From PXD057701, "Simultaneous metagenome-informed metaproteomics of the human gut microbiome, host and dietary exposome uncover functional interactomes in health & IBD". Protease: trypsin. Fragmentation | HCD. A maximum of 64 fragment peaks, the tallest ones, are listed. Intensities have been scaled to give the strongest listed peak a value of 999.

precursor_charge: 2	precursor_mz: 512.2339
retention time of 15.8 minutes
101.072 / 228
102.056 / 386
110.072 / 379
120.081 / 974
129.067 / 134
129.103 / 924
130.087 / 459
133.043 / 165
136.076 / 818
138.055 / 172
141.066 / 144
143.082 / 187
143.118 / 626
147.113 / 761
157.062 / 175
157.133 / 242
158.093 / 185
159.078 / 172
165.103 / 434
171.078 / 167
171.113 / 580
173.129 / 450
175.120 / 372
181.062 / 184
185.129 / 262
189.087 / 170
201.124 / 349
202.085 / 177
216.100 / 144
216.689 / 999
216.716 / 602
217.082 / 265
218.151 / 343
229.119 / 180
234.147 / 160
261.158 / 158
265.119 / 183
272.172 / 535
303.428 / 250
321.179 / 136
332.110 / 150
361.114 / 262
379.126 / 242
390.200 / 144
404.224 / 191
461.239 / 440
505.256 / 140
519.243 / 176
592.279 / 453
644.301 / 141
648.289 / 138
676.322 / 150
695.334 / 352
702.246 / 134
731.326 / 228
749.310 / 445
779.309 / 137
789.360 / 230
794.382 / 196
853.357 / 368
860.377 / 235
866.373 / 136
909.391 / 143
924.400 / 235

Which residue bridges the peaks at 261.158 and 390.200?
gap=129.042; residue=glutamate (E); residue mass=129.043

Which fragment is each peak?
y(1) 147.113 | y(3) 261.158 | y(4) 390.200 | y(5) 461.239 | y(6) 592.279 | y(8) 853.357 | y(9) 924.400 | b(2) 171.113 | y(1)-H2O 129.103 | y(1)-NH3 130.087 | y(8)-CH4SO 789.360 | a(2) 143.118 | imm. E 102.056

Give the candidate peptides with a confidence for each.
VANM[Oxidation]MAEGGK
Conf.: very strong, 98%

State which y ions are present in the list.
y1, y3, y4, y5, y6, y8 and y9.